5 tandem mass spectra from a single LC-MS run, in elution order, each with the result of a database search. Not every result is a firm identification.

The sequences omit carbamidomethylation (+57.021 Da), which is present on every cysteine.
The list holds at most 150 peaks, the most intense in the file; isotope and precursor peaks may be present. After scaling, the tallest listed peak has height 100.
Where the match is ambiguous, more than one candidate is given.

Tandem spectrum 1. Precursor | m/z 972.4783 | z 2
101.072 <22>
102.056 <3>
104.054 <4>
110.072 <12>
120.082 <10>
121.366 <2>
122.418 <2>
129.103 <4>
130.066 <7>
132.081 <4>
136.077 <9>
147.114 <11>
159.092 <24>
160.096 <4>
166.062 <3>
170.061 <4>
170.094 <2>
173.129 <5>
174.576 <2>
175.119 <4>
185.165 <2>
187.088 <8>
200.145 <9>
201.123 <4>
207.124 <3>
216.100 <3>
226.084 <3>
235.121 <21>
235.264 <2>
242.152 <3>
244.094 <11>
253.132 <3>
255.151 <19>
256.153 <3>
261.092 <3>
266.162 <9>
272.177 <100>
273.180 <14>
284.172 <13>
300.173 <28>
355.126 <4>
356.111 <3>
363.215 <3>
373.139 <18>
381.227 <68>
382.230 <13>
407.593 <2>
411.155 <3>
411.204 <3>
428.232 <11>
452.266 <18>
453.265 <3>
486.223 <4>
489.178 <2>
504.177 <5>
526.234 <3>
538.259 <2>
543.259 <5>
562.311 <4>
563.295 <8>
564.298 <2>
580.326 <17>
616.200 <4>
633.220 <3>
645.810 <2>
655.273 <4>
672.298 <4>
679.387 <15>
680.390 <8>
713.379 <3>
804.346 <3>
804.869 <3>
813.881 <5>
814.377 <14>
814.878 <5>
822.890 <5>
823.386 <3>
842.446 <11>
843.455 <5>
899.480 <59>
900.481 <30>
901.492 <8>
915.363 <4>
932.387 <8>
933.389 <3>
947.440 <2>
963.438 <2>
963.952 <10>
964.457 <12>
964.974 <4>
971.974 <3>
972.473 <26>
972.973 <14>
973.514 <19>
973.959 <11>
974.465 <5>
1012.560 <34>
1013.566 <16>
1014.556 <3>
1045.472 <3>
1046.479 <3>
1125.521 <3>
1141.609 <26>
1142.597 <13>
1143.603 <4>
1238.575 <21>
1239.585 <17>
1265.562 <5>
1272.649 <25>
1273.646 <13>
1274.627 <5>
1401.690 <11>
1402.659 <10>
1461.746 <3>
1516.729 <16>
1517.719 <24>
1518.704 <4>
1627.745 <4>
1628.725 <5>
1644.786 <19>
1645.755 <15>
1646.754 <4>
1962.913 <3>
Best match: WIQDEMELGYVQAPHK (prob. 0.99)
Mods: none; Organism: Homo sapiens; Neutral mass: 1942.942 Da
Annotation: {"101.072": "immonium Q", "102.056": "immonium E", "104.054": "immonium M", "110.072": "immonium H", "129.103": "y1-H2O", "136.077": "immonium Y", "147.114": "y1", "159.092": "immonium W", "160.096": "immonium W isotope", "207.124": "internal-PH-CO", "216.100": "internal-QD-CO", "235.121": "internal-PH", "242.152": "internal-IQ", "244.094": "internal-QD", "261.092": "internal-EM", "266.162": "y2-H2O", "272.177": "a2", "273.180": "a2 isotope", "284.172": "y2", "300.173": "b2", "355.126": "internal-QDE-H2O", "363.215": "y3-H2O", "373.139": "internal-QDE", "381.227": "y3", "382.230": "y3 isotope", "411.204": "b3-NH3", "428.232": "b3", "452.266": "y4", "453.265": "y4 isotope", "486.223": "internal-IQDE", "504.177": "internal-QDEM", "526.234": "b4-NH3", "543.259": "b4", "563.295": "y5-NH3", "564.298": "y5-NH3 isotope", "580.326": "y5", "655.273": "b5-NH3", "672.298": "b5", "679.387": "y6", "680.390": "y6 isotope", "813.881": "y14-H2O++", "814.377": "y14-NH3++", "814.878": "y14-NH3++ isotope", "822.890": "y14++", "823.386": "y14++ isotope", "842.446": "y7", "843.455": "y7 isotope", "899.480": "y8", "900.481": "y8 isotope", "915.363": "b7-NH3", "932.387": "b7", "933.389": "b7 isotope", "963.952": "p-NH3++", "964.457": "p-NH3++ isotope", "972.473": "p++", "972.973": "p++ isotope", "1012.560": "y9", "1013.566": "y9 isotope", "1045.472": "b8", "1046.479": "b8 isotope", "1141.609": "y10", "1265.562": "b10", "1272.649": "y11", "1273.646": "y11 isotope", "1401.690": "y12", "1516.729": "y13", "1627.745": "y14-NH3", "1644.786": "y14"}

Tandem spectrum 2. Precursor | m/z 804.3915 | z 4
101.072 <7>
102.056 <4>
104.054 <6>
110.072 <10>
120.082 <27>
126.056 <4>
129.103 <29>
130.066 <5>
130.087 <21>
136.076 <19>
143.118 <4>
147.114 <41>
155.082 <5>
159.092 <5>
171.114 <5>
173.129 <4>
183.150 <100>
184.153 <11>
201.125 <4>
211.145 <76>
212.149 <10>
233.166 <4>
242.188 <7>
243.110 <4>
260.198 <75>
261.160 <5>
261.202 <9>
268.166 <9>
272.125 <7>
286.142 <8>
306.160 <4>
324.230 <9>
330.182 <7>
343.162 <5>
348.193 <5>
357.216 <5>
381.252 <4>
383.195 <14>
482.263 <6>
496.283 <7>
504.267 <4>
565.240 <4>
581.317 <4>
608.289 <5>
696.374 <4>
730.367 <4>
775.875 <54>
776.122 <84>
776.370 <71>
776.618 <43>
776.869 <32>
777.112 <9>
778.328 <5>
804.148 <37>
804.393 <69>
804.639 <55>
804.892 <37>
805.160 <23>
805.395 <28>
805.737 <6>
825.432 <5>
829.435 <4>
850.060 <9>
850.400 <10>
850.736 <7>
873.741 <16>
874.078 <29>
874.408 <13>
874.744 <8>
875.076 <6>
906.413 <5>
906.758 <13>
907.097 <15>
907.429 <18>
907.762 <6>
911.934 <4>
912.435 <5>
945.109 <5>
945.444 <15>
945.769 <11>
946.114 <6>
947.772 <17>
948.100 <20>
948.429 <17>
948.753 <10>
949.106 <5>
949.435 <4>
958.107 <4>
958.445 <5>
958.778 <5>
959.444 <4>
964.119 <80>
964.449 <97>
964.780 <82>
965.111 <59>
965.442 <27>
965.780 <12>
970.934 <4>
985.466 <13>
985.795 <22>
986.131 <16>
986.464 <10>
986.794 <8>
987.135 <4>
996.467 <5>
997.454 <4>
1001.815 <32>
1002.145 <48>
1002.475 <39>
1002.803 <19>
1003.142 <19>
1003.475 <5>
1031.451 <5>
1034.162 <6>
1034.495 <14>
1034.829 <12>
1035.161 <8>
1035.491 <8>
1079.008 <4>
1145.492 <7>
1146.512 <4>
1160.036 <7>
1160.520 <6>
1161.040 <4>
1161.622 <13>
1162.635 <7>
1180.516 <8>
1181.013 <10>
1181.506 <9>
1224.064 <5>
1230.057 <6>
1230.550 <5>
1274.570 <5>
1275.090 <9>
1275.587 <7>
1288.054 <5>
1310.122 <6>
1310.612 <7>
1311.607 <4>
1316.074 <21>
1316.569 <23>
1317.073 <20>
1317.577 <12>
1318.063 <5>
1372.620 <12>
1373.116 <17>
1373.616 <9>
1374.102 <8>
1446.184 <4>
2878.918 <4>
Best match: LPIGDVATQYFADRDMFCAGRVPEEDLK via the M+1 peak (prob. 0.80); else LPIGDVATQ(+0.98)YFADRDMFCAGRVPEEDLK (prob. 0.10)
Deamidation and a 13C precursor both add about 1 Da.
Organism: Homo sapiens; Neutral mass: 3213.537 Da (M+1 peak)
Annotation, taking the likeliest candidate: {"101.072": "immonium Q", "102.056": "immonium E", "104.054": "immonium M", "120.082": "immonium F", "129.103": "y1-H2O", "130.087": "y1-NH3", "136.076": "immonium Y", "143.118": "internal-IG-CO", "147.114": "y1", "171.114": "internal-IG", "183.150": "a2", "184.153": "a2 isotope", "211.145": "b2", "212.149": "b2 isotope", "242.188": "y2-H2O", "260.198": "y2", "261.202": "y2 isotope", "268.166": "internal-PIG", "272.125": "internal-GDV", "286.142": "internal-IGD", "324.230": "b3", "343.162": "internal-GDVA", "348.193": "y9+++", "357.216": "y3-H2O", "381.252": "b4", "383.195": "internal-PIGD", "482.263": "internal-PIGDV", "496.283": "b5", "504.267": "y4", "608.289": "y15+++", "730.367": "y6", "775.875": "y27++++", "776.122": "y27++++ isotope", "776.370": "y13++", "776.869": "y13++ isotope", "804.148": "p++++", "804.393": "p++++ isotope", "804.639": "p++++ 2nd isotope", "804.892": "p++++ 3rd isotope", "829.435": "y7", "850.060": "y21+++", "850.400": "y21+++ isotope", "850.736": "y21+++ 2nd isotope", "873.741": "y22+++", "874.078": "y22+++ isotope", "874.408": "y22+++ 2nd isotope", "874.744": "y22+++ 3rd isotope", "906.758": "y23+++", "907.097": "y23+++ isotope", "907.429": "y23+++ 2nd isotope", "907.762": "y23+++ 3rd isotope", "911.934": "y15++", "912.435": "y15++ isotope", "945.109": "y24+++", "945.444": "y24+++ isotope", "964.119": "y25+++", "964.449": "y25+++ isotope", "964.780": "y25+++ 2nd isotope", "965.111": "y25+++ 3rd isotope", "985.466": "b26+++", "985.795": "b26+++ isotope", "986.131": "b26+++ 2nd isotope", "986.464": "b26+++ 3rd isotope", "996.467": "y17-NH3++", "1001.815": "y26+++", "1002.145": "y26+++ isotope", "1002.475": "y26+++ 2nd isotope", "1002.803": "y26+++ 3rd isotope", "1034.162": "y27+++", "1034.495": "y27+++ isotope", "1034.829": "y27+++ 2nd isotope", "1035.161": "y27+++ 3rd isotope", "1160.036": "y19++", "1224.064": "y20++", "1274.570": "y21++", "1310.122": "y22++"}

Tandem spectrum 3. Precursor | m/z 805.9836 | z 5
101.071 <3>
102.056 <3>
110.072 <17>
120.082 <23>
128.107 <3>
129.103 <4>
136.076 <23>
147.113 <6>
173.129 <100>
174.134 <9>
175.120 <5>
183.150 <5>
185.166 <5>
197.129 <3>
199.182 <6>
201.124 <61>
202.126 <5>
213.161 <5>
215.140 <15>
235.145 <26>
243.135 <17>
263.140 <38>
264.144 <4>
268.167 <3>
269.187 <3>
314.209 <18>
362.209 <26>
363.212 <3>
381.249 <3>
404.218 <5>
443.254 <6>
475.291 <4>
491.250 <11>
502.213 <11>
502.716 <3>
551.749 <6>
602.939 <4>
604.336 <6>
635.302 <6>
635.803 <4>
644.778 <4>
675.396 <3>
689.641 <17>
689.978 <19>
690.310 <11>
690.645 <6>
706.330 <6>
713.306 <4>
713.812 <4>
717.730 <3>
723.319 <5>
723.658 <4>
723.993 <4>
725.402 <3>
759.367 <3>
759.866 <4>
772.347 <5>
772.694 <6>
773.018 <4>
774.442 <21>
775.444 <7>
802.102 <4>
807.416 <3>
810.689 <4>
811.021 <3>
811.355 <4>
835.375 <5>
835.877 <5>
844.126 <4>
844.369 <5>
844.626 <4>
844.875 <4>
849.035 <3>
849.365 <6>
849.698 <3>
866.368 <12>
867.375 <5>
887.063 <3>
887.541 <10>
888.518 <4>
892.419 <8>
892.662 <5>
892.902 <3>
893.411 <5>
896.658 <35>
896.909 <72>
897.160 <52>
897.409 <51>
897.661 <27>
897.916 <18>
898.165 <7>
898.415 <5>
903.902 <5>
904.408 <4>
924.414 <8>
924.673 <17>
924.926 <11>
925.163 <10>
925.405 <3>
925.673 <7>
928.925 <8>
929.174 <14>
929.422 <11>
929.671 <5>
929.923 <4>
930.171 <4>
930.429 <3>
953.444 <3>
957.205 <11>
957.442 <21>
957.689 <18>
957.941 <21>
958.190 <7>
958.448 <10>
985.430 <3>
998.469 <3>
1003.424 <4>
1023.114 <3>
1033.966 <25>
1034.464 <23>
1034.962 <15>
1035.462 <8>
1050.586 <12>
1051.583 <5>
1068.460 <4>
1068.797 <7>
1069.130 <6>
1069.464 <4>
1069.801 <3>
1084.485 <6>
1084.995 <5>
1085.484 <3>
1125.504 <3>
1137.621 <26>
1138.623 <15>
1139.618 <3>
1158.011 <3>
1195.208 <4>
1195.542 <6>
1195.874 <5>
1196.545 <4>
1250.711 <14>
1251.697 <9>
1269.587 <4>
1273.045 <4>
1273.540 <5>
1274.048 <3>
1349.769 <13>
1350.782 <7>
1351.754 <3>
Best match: SLLEPLGLHCTFIDDFTPYHMLHGEVHCGTNVCR (prob. 0.99)
Mods: only the fixed ones; Organism: Homo sapiens; Neutral mass: 4024.882 Da
Annotation: {"102.056": "immonium E", "110.072": "immonium H", "120.082": "immonium F", "136.076": "immonium Y", "173.129": "a2", "174.134": "a2 isotope", "175.120": "y1", "201.124": "b2", "202.126": "b2 isotope", "268.167": "internal-PLG", "314.209": "b3", "381.249": "internal-PLGL", "443.254": "b4", "502.213": "y8++", "502.716": "y8++ isotope", "551.749": "y9++", "602.939": "y15+++", "644.778": "y11++", "689.641": "y17+++", "689.978": "y17+++ isotope", "690.310": "y17+++ 2nd isotope", "690.645": "y17+++ 3rd isotope", "706.330": "y6", "713.306": "y12++", "713.812": "y12++ isotope", "723.319": "y18+++", "723.658": "y18+++ isotope", "723.993": "y18+++ 2nd isotope", "772.347": "y19+++", "810.689": "y20+++", "811.021": "y20+++ isotope", "811.355": "y20+++ 2nd isotope", "835.375": "y14++", "835.877": "y14++ isotope", "849.035": "y21+++", "849.365": "y21+++ isotope", "849.698": "y21+++ 2nd isotope", "866.368": "y7", "867.375": "y7 isotope", "903.902": "y15++", "904.408": "y15++ isotope", "985.430": "y16++", "1003.424": "y8", "1033.966": "y17++", "1034.464": "y17++ isotope", "1034.962": "y17++ 2nd isotope", "1035.462": "y17++ 3rd isotope", "1068.460": "y26+++", "1068.797": "y26+++ isotope", "1069.130": "y26+++ 2nd isotope", "1069.464": "y26+++ 3rd isotope", "1084.485": "y18++", "1084.995": "y18++ isotope", "1158.011": "y19++", "1195.208": "y30+++", "1195.542": "y30+++ isotope", "1195.874": "y30+++ 2nd isotope", "1273.045": "y21++", "1273.540": "y21++ isotope", "1274.048": "y21++ 2nd isotope"}
Likely co-fragmented peptide: YVVLSYLGLLSQEK (2+), giving y1 147.113, b2 263.140, b3 362.209, b4 475.291, y9 1050.586, y10 1137.621, y12 1349.769

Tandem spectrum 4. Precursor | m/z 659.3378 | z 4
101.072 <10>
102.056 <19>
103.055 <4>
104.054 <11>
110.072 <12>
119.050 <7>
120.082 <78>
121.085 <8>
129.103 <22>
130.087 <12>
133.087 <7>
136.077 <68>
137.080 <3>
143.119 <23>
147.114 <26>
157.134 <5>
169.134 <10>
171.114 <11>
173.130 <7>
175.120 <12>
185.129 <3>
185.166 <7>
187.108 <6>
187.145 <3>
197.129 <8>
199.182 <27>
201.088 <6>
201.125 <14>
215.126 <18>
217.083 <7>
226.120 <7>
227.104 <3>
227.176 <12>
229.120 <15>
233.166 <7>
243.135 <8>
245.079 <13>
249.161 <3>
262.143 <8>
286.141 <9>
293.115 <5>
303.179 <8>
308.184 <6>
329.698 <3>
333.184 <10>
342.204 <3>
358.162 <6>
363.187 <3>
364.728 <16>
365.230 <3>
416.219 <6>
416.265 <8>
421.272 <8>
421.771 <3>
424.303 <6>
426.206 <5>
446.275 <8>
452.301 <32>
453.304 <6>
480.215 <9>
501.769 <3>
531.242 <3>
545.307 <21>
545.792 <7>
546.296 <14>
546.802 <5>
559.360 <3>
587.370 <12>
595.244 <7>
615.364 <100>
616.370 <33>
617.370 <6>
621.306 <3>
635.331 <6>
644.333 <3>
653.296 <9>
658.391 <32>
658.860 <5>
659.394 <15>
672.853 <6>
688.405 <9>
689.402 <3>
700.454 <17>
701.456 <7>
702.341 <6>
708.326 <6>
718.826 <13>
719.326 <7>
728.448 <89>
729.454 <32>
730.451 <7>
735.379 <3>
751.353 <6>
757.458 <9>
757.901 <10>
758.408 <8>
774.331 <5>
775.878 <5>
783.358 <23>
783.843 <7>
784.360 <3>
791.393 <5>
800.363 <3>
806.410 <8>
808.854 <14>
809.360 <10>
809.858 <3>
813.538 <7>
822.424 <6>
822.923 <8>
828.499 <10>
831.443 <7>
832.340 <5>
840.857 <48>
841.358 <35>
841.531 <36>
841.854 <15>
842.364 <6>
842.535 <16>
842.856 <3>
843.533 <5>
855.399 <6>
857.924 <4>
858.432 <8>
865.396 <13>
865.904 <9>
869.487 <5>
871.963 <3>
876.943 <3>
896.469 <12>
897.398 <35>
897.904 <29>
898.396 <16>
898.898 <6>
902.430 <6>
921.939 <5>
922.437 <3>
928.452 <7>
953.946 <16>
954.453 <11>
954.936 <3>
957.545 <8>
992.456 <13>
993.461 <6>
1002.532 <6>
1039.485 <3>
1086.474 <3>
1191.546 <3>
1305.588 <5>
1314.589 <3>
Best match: RVPVYILLDEMNAQHFLDM(+15.99)ADK (prob. 0.99)
Mods: oxidation on M19; Organism: Homo sapiens; Neutral mass: 2633.322 Da
Annotation: {"101.072": "immonium Q", "102.056": "immonium E", "104.054": "immonium M", "110.072": "immonium H", "120.082": "immonium F", "121.085": "immonium F isotope", "129.103": "y1-H2O", "130.087": "y1-NH3", "136.077": "immonium Y", "137.080": "immonium Y isotope", "147.114": "y1", "169.134": "internal-VP-CO", "197.129": "internal-VP", "199.182": "internal-IL-CO", "201.125": "internal-LD-CO", "217.083": "internal-DE-CO", "227.176": "internal-IL", "229.120": "internal-LD", "245.079": "internal-DE", "262.143": "y2", "308.184": "b5++", "333.184": "y3", "342.204": "internal-LLD", "358.162": "internal-LDE", "364.728": "b6++", "365.230": "b6++ isotope", "416.219": "y4-CH4SO", "421.272": "b7++", "421.771": "b7++ isotope", "424.303": "a4", "452.301": "b4", "453.304": "b4 isotope", "480.215": "y4", "531.242": "y5-CH4SO", "587.370": "a5", "595.244": "y5", "615.364": "b5", "616.370": "b5 isotope", "617.370": "b5 2nd isotope", "621.306": "y11-CH4SO++", "644.333": "y6-CH4SO", "653.296": "y11++", "700.454": "a6", "701.456": "a6 isotope", "708.326": "y6", "718.826": "y12++", "719.326": "y12++ isotope", "728.448": "b6", "729.454": "b6 isotope", "730.451": "b6 2nd isotope", "757.901": "b13++", "758.408": "b13++ isotope", "774.331": "y13-H2O++", "783.358": "y13++", "791.393": "y7-CH4SO", "808.854": "y14-CH4SO++", "809.360": "y14-CH4SO++ isotope", "809.858": "y14-CH4SO++ 2nd isotope", "813.538": "a7", "832.340": "y14-NH3++", "840.857": "y14++", "841.358": "y14++ isotope", "841.531": "b7", "841.854": "y14++ 2nd isotope", "842.535": "b7 isotope", "843.533": "b7 2nd isotope", "855.399": "y7", "865.396": "y15-CH4SO++", "865.904": "y15-CH4SO++ isotope", "897.398": "y15++", "897.904": "y15++ isotope", "921.939": "y16-CH4SO++", "922.437": "y16-CH4SO++ isotope", "928.452": "y8-CH4SO", "953.946": "y16++", "954.453": "y16++ isotope", "992.456": "y8", "993.461": "y8 isotope", "1191.546": "y10", "1305.588": "y11"}

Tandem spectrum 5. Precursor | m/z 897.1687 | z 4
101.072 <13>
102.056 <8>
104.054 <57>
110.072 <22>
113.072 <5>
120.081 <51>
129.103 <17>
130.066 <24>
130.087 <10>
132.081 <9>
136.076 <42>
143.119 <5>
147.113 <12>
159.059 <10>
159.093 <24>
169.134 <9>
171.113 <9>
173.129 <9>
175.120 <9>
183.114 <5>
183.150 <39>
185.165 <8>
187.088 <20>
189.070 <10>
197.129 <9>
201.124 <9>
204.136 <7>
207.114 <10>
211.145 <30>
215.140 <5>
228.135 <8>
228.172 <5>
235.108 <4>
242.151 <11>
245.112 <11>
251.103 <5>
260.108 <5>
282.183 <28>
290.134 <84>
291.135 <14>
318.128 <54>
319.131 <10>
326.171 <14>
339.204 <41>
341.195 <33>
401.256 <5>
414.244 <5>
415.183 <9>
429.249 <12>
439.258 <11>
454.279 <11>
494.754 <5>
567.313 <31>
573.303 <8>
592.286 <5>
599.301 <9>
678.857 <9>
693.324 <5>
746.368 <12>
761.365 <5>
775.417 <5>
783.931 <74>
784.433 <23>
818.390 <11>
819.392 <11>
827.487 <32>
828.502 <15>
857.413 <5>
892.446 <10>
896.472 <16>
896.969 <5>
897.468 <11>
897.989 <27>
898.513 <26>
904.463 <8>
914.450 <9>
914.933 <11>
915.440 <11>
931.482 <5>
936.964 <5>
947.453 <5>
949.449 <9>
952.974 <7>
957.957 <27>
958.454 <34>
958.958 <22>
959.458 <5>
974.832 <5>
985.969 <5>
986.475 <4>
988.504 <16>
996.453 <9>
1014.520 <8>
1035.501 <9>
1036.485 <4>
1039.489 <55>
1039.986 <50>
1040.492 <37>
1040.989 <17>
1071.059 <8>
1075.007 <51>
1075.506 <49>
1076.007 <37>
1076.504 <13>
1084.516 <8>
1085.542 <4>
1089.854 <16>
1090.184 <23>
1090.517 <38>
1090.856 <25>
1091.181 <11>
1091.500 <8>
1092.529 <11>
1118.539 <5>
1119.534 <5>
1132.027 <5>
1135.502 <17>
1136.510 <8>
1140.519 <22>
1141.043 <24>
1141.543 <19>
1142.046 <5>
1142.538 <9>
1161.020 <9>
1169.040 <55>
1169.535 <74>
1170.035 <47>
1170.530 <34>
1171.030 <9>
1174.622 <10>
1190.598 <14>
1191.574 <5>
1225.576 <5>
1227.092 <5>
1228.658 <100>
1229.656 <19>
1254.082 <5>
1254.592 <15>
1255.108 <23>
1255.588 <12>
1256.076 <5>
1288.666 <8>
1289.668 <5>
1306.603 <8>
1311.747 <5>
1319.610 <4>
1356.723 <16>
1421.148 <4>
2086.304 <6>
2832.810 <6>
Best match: MWPLAFGSGMGLGMAYSNCQHDFQAPYLLHGK via the M+1 peak (prob. 0.90)
Mods: only the fixed ones; Organism: Homo sapiens; Neutral mass: 3584.646 Da (M+1 peak)
Annotation: {"101.072": "immonium Q", "104.054": "immonium M", "110.072": "immonium H", "120.081": "immonium F", "129.103": "y1-H2O", "130.087": "y1-NH3", "136.076": "immonium Y", "143.119": "internal-GL-CO", "147.113": "y1", "159.093": "immonium W", "171.113": "internal-GL", "183.150": "internal-PL-CO", "189.070": "internal-GM", "204.136": "y2", "207.114": "internal-AY-CO", "211.145": "internal-PL", "228.135": "internal-GLG", "235.108": "internal-AY", "251.103": "internal-YS", "260.108": "internal-GMA", "282.183": "internal-PLA", "290.134": "a2", "291.135": "a2 isotope", "318.128": "b2", "319.131": "b2 isotope", "341.195": "y3", "414.244": "y7++", "415.183": "b3", "429.249": "internal-PLAF", "454.279": "y4", "573.303": "internal-PLAFGS", "599.301": "b5", "693.324": "y17+++", "746.368": "b6", "827.487": "y7", "857.413": "y14++", "914.450": "y15++", "947.453": "b9", "949.449": "y16-NH3++", "957.957": "y16++", "958.454": "y16++ isotope", "958.958": "y16++ 2nd isotope", "959.458": "y16++ 3rd isotope", "1039.489": "y17++", "1039.986": "y17++ isotope", "1040.492": "y17++ 2nd isotope", "1040.989": "y17++ 3rd isotope", "1075.007": "y18++", "1075.506": "y18++ isotope", "1076.007": "y18++ 2nd isotope", "1076.504": "y18++ 3rd isotope", "1089.854": "y30+++", "1090.184": "y30+++ isotope", "1090.517": "y30+++ 2nd isotope", "1090.856": "y30+++ 3rd isotope", "1132.027": "y19-NH3++", "1135.502": "b11", "1136.510": "b11 isotope", "1140.519": "y19++", "1169.040": "y20++", "1169.535": "y20++ isotope", "1170.035": "y20++ 2nd isotope", "1170.530": "y20++ 3rd isotope", "1225.576": "y21++", "1254.082": "y22++", "1254.592": "y22++ isotope", "1288.666": "y11", "1289.668": "y11 isotope", "1319.610": "y23++"}

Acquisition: Material from Homo sapiens was analysed. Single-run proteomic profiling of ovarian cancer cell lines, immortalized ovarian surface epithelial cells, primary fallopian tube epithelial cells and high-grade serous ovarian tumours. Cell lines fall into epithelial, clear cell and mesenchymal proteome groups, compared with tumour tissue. Sample conditions: material: cell line; clinical group: cervical cancer; strain: ME180. The proteins were cleaved with trypsin. The fragments were produced by HCD.